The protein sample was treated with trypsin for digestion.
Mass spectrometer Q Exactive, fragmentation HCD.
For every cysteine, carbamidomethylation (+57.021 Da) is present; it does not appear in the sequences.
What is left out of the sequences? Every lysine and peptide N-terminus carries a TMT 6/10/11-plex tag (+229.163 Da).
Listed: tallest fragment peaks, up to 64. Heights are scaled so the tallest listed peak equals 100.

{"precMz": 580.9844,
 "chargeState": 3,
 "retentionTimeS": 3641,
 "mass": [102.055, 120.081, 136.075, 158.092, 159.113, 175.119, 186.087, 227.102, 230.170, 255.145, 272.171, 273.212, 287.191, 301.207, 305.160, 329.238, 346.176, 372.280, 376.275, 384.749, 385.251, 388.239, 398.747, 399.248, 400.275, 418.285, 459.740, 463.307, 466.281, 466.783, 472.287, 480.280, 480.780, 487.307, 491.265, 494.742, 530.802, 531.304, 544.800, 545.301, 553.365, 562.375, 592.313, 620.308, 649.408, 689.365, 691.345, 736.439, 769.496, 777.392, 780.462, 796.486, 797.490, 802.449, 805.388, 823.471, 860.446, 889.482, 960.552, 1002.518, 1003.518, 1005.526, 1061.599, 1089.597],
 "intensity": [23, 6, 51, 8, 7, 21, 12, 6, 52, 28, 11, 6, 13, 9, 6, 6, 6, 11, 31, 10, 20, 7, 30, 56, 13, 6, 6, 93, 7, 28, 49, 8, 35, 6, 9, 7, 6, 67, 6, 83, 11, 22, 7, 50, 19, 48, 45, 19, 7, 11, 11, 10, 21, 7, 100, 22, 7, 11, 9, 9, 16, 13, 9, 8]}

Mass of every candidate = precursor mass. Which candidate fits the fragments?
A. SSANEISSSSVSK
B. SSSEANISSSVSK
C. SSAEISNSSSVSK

B (SSSEANISSSVSK). Ion types: b and y; matched: 6 for A, 10 for B and 6 for C.

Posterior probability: 0.99
Assignments: 805.388 b6 | 463.307 y2 | 230.170 tag ion | 620.308 b4 | 691.345 b5 | 376.275 y1 | 102.055 imm. E | 823.471 y6 | 562.375 y3 | 649.408 y4 | 736.439 y5 | 777.392 a6 | 491.265 b3 | 592.313 a4